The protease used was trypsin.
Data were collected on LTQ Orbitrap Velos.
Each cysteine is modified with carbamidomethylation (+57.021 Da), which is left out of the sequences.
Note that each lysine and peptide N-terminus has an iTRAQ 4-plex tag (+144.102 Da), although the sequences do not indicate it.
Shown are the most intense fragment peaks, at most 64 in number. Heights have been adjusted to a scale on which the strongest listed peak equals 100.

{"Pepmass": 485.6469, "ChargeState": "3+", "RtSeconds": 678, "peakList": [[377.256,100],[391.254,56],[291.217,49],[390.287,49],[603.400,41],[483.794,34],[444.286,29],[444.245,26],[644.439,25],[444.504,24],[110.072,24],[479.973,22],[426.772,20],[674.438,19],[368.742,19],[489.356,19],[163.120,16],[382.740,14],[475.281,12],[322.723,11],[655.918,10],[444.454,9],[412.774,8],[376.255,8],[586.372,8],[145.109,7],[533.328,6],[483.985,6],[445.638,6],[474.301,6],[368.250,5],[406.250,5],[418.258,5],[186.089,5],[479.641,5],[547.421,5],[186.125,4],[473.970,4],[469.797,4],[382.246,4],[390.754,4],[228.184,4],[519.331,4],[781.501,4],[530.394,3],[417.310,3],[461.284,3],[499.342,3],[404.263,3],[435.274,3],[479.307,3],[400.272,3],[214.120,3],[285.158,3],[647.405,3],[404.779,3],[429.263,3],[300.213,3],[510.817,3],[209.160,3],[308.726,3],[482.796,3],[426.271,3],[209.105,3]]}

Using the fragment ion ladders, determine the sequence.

The precursor has m/z 485.6469 and charge 3+, which gives a neutral mass of 1453.919 Da.

Take water plus a proton (19.018) as the start and read the y series from the C-terminus:
y1 291.217: +272.199 = K(+144.10)
y2 390.287: +99.070 = V
y3 489.356: +99.069 = V
y4 603.400: +114.044 = N
y5 674.438: +71.038 = A
What is left from the last y ion to MH+: 780.49 = an unread stretch

b series from the N-terminal end, starting value H+ (1.007):
b1 417.310: +416.303 = K(+144.10) with the terminal +144.10
b2 530.394: +113.084 = L/I
b3 644.439: +114.045 = N
b4 781.501: +137.062 = H

Match: KLNHANVVK, calculated mass 1453.909 Da. The ladders do not distinguish L from I.

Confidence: 99%
Assignments: 110.072 imm H, 186.089 internal-AN, 186.125 internal-NV-CO, 209.105 internal-HA, 209.160 b1++, 214.120 internal-NV, 285.158 internal-ANV, 291.217 y1, 322.723 b3++, 382.246 b4-H2O++, 382.740 b4-NH3++, 390.287 y2, 391.254 b4++, 406.250 y6++, 417.310 b1, 418.258 b5-NH3++, 426.772 b5++, 475.281 b6-NH3++, 479.641 precursor-H2O+++, 479.973 precursor-NH3+++, 483.794 b6++, 489.356 y3, 530.394 b2, 533.328 b7++, 586.372 y4-NH3, 603.400 y4, 644.439 b3, 674.438 y5, 781.501 b4